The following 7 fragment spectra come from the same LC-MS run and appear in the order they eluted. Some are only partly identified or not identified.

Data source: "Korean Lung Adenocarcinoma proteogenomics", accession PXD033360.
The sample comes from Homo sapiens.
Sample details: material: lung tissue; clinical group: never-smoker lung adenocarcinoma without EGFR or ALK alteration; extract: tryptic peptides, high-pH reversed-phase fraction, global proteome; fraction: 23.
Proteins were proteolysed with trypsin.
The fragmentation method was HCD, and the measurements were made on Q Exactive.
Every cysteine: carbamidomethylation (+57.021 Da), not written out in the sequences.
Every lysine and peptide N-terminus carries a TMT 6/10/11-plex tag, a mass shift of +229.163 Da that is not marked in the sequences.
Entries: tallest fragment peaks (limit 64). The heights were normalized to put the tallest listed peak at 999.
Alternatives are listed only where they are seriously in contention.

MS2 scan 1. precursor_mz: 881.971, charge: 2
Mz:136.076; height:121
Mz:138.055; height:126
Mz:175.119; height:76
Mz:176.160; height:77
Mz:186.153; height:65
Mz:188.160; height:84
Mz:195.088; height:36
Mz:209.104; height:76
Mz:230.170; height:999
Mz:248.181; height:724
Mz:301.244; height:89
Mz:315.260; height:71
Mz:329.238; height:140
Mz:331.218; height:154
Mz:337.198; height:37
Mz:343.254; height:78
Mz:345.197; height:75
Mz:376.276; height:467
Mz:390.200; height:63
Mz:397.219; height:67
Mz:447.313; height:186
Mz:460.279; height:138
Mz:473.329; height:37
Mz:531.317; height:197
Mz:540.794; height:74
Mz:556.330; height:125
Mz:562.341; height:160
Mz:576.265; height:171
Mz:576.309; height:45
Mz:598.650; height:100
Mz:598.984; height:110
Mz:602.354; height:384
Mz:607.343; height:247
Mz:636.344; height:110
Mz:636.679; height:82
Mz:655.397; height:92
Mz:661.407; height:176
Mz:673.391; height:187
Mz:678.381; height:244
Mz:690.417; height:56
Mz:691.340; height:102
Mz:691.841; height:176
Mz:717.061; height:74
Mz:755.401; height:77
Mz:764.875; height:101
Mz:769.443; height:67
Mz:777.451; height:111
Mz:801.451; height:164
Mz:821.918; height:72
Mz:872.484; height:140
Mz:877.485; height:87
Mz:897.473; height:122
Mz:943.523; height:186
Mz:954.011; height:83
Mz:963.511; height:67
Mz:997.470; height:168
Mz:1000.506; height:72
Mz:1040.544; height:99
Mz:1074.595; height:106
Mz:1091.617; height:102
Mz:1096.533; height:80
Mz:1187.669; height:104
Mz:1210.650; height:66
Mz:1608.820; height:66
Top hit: CADLSLSPIYPAAR (tentative)
Neutral mass: 1761.927 Da
Peak assignments: 136.076 Imm-Y; 175.119 y1; 230.170 intact tag; 390.200 b1; 397.219 y4-NH3; 576.265 b3; 1074.595 y10; 1187.669 y11

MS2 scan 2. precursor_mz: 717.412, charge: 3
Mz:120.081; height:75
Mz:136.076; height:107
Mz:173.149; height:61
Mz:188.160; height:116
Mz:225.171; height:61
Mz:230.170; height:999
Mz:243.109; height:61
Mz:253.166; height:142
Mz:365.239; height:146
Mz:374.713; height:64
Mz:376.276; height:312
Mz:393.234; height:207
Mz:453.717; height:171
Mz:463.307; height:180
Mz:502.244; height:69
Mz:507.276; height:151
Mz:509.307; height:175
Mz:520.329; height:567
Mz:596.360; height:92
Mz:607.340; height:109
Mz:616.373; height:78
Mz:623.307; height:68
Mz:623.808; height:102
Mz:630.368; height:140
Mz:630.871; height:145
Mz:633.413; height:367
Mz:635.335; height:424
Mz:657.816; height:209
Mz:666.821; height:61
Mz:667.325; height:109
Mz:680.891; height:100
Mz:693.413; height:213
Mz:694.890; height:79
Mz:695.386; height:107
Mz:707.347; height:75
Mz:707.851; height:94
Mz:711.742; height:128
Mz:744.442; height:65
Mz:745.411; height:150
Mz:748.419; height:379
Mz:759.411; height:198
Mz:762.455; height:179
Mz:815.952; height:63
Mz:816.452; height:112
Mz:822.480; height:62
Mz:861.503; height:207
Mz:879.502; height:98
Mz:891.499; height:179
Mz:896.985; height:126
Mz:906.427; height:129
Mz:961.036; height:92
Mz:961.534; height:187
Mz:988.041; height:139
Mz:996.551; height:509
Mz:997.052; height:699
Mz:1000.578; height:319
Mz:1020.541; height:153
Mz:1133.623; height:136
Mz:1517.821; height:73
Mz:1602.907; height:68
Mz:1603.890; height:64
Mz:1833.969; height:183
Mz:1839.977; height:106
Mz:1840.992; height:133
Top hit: YNQLLRIEEELGSK (firm)
Modifications: only the fixed ones
Neutral mass: 2149.214 Da
Order taken from the database: none
Peak assignments: 136.076 Imm-Y; 230.170 intact tag; 243.109 NQ internal; 365.239 a1; 376.276 y1; 393.234 b1; 463.307 y2; 507.276 b2; 509.307 b6++; 520.329 y3; 607.340 a3; 630.368 b8++; 630.871 b8++ isotope; 633.413 y4; 635.335 b3; 694.890 b9++; 695.386 b9++ isotope; 711.742 parent-NH3+++; 744.442 y5-H2O; 748.419 b4; 759.411 b10++; 762.455 y5; 815.952 b11++; 816.452 b11++ isotope; 822.480 y12++; 861.503 b5; 879.502 y13++; 891.499 y6; 1000.578 b6-NH3; 1020.541 y7; 1133.623 y8; 1517.821 b10

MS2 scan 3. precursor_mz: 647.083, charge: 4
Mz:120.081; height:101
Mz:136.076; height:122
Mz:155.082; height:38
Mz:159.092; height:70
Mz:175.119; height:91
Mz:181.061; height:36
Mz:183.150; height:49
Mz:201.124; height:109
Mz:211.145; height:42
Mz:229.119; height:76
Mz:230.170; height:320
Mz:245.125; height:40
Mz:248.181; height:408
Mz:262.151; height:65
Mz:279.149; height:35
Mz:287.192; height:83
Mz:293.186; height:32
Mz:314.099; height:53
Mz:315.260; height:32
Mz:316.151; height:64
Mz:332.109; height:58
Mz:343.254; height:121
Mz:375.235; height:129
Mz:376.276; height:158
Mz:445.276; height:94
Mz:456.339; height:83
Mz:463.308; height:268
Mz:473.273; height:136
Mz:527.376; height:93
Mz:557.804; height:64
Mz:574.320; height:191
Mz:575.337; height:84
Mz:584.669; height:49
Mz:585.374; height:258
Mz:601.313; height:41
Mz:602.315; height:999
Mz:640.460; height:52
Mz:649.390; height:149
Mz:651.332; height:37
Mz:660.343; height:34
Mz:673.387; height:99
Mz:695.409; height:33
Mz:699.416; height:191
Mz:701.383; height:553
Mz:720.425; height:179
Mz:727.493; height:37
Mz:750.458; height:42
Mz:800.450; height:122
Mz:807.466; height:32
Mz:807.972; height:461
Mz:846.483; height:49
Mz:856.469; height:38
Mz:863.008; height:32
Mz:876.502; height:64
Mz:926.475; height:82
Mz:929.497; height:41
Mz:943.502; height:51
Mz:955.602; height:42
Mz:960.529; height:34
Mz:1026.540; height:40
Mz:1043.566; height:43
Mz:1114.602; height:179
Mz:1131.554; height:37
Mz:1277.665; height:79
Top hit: GWEVVESDLYAM(ox)NFNPIISR (good)
Modifications: oxidation on M12
Neutral mass: 2584.303 Da
Order taken from the database: S7-D8, L9-M12, P16-I17
Peak assignments: 120.081 Imm-F; 136.076 Imm-Y; 159.092 Imm-W; 175.119 y1; 183.150 PI-CO internal; 201.124 IS internal; 211.145 PI internal; 229.119 EV internal; 230.170 intact tag; 245.125 y2-NH3; 262.151 y2; 287.192 b1; 314.099 ESD-H2O internal; 316.151 VES internal; 332.109 ESD internal; 375.235 y3; 445.276 a2; 473.273 b2; 574.320 a3; 585.374 y5; 602.315 b3; 673.387 a4; 699.416 y6; 701.383 b4; 800.450 b5; 846.483 y7; 929.497 b6; 943.502 y8-NH3; 960.529 y8; 1043.566 y9-CH4SO; 1114.602 y10-CH4SO; 1131.554 b8; 1277.665 y11-CH4SO

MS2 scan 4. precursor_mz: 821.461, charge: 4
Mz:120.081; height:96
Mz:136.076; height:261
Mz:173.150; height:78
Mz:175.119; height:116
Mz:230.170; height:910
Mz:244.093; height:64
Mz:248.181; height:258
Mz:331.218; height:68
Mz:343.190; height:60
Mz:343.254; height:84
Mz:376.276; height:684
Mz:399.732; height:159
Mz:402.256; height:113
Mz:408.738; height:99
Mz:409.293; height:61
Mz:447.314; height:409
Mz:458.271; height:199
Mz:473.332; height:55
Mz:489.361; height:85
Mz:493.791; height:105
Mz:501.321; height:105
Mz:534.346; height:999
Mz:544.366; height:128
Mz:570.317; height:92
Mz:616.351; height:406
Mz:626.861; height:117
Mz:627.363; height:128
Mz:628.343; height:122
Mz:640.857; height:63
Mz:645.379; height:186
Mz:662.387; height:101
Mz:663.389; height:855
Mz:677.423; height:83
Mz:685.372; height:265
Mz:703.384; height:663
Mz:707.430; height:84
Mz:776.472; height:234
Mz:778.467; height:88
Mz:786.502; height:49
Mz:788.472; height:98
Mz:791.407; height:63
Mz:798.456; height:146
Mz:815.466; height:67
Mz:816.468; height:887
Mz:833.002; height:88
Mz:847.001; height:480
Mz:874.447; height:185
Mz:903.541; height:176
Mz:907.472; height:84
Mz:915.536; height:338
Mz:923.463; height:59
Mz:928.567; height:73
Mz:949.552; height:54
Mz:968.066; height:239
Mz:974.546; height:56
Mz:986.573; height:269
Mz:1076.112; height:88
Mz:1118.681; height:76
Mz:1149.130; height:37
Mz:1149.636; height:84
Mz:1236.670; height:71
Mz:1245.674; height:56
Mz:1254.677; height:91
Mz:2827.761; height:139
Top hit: TAVDSLVAYSVKIETNENNLESAK (good)
Modifications: only the fixed ones
Neutral mass: 3281.815 Da
Order taken from the database: T15-N19
Peak assignments: 136.076 Imm-Y; 230.170 intact tag; 244.093 NE internal; 331.218 b1; 376.276 y1; 402.256 b2; 447.314 y2; 473.332 a3; 501.321 b3; 534.346 y3; 544.366 SVK internal; 616.351 b4; 645.379 y4-H2O; 663.389 y4; 685.372 b5-H2O; 703.384 b5; 707.430 YSVK internal; 776.472 y5; 788.472 a6; 798.456 b6-H2O; 816.468 b6; 847.001 b12++; 903.541 b13++; 915.536 b7; 968.066 b14++; 974.546 y13++; 986.573 b8; 1149.130 y16++; 1149.636 b9; 1236.670 b10

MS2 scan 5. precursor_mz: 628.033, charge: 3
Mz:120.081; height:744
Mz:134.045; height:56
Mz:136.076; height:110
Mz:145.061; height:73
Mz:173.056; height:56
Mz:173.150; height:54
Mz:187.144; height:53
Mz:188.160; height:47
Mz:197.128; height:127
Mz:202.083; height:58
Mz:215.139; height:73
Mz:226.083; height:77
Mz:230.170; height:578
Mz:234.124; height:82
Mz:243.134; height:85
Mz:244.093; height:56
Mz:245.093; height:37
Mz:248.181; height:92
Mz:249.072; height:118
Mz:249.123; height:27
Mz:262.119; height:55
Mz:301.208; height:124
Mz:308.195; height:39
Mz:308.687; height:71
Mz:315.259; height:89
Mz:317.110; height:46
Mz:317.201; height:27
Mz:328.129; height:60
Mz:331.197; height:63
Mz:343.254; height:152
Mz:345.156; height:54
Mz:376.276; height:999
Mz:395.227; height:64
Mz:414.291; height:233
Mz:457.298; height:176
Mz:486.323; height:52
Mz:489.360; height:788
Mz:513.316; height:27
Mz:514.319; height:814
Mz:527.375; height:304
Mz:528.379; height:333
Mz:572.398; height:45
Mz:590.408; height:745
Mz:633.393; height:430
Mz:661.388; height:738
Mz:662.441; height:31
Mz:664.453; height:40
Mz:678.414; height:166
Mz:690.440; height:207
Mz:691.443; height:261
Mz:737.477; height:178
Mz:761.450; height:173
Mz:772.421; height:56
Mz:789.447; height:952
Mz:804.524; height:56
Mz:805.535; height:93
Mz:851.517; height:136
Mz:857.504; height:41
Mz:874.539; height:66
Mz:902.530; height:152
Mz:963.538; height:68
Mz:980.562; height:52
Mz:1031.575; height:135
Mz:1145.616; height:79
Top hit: LNGFQLENFTLK (firm)
Modifications: only the fixed ones
Neutral mass: 1881.077 Da
Order taken from the database: none
Peak assignments: 120.081 Imm-F; 187.144 TL-CO internal; 197.128 TL-H2O internal; 215.139 TL internal; 226.083 EN-H2O internal; 230.170 intact tag; 234.124 NF-CO internal; 243.134 LE internal; 244.093 EN internal; 249.123 FT internal; 262.119 NF internal; 315.259 a1; 343.254 b1; 376.276 y1; 457.298 b2; 486.323 a3; 489.360 y2; 514.319 b3; 572.398 y3-H2O; 590.408 y3; 633.393 a4; 661.388 b4; 737.477 y4; 761.450 a5; 772.421 b5-NH3; 789.447 b5; 851.517 y5; 874.539 a6; 902.530 b6; 963.538 y6-NH3; 980.562 y6; 1031.575 b7; 1145.616 b8

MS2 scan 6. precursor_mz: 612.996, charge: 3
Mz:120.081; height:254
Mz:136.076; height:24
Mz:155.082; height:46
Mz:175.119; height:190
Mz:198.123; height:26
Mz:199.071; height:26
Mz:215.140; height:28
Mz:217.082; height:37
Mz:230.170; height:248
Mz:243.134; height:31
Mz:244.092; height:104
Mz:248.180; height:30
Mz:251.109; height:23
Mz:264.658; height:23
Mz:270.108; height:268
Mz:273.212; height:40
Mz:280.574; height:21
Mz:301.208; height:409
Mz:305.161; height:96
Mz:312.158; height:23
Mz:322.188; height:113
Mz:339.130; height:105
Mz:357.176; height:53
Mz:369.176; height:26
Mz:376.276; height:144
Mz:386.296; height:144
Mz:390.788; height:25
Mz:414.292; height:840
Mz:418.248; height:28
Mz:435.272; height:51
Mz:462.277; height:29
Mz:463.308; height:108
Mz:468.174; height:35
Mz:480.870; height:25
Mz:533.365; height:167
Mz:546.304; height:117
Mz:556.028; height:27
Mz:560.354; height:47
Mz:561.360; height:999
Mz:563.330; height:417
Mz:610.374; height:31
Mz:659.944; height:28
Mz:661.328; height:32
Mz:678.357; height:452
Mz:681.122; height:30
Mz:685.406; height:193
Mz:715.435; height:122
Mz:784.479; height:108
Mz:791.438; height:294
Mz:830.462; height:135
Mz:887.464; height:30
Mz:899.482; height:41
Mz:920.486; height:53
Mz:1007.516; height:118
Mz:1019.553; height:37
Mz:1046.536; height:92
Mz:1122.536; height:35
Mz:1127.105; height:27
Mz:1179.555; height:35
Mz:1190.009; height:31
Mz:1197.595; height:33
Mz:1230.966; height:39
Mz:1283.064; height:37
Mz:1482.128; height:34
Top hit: ALFPGDSEIDQLFR (firm)
Modifications: only the fixed ones
Neutral mass: 1835.966 Da
Order taken from the database: none
Peak assignments: 120.081 Imm-F; 155.082 PG internal; 175.119 y1; 199.071 SE-H2O internal; 215.140 EI-CO internal; 217.082 SE internal; 230.170 intact tag; 243.134 EI internal; 244.092 DQ internal; 270.108 PGD internal; 273.212 a1; 301.208 b1; 305.161 y2-NH3; 322.188 y2; 357.176 IDQ internal; 386.296 a2; 414.292 b2; 418.248 y3-NH3; 435.272 y3; 533.365 a3; 546.304 y4-NH3; 561.360 b3; 563.330 y4; 661.328 y5-NH3; 678.357 y5; 715.435 b5; 791.438 y6; 830.462 b6; 899.482 b7-H2O; 920.486 y7; 1007.516 y8; 1046.536 b8; 1122.536 y9; 1179.555 y10

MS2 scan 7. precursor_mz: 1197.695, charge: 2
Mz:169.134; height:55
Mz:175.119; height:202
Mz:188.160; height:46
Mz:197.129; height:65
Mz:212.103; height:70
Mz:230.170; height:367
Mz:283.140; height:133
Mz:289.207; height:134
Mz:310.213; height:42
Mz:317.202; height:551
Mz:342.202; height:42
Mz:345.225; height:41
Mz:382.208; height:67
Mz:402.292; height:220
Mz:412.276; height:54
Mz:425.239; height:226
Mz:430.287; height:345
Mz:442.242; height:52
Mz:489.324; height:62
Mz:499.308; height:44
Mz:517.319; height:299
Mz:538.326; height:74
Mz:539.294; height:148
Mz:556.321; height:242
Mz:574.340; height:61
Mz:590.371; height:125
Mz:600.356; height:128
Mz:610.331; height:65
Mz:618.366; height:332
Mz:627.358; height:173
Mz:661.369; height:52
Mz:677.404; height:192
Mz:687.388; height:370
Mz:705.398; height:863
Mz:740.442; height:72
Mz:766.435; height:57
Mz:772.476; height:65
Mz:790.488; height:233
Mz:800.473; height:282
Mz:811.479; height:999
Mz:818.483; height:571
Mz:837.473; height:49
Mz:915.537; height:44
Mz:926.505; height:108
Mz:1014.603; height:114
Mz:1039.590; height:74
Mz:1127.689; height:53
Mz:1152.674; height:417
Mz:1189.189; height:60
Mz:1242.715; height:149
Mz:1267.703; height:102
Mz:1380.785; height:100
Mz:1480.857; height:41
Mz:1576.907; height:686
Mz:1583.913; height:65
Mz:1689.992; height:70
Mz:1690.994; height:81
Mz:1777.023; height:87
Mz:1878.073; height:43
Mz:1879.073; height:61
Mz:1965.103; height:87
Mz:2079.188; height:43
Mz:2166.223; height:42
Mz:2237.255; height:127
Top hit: SISTSLPVLDLIDAIAPNAVR (firm)
Modifications: only the fixed ones
Neutral mass: 2393.375 Da
Order taken from the database: P17-N18, A19-V20
Peak assignments: 169.134 PV-CO internal; 175.119 y1; 197.129 PV internal; 212.103 PN internal; 230.170 intact tag; 283.140 APN internal; 289.207 a1; 310.213 LPV internal; 317.202 b1; 342.202 LDL internal; 345.225 y3; 382.208 PNAV internal; 402.292 a2; 412.276 b2-H2O; 425.239 PVLD internal; 430.287 b2; 442.242 y4-NH3; 489.324 a3; 499.308 b3-H2O; 517.319 b3; 538.326 PVLDL internal; 539.294 y5-NH3; 556.321 y5; 590.371 a4; 600.356 b4-H2O; 610.331 y6-NH3; 618.366 b4; 627.358 y6; 677.404 a5; 687.388 b5-H2O; 705.398 b5; 740.442 y7; 790.488 a6; 800.473 b6-H2O; 811.479 y8; 818.483 b6; 915.537 b7; 926.505 y9; 1014.603 b8; 1039.590 y10; 1127.689 b9; 1152.674 y11; 1189.189 parent-NH3++; 1242.715 b10; 1267.703 y12; 1380.785 y13; 1576.907 y15; 1583.913 b13; 1689.992 y16; 1690.994 y16 isotope; 1777.023 y17; 1878.073 y18; 1879.073 y18 isotope; 1965.103 y19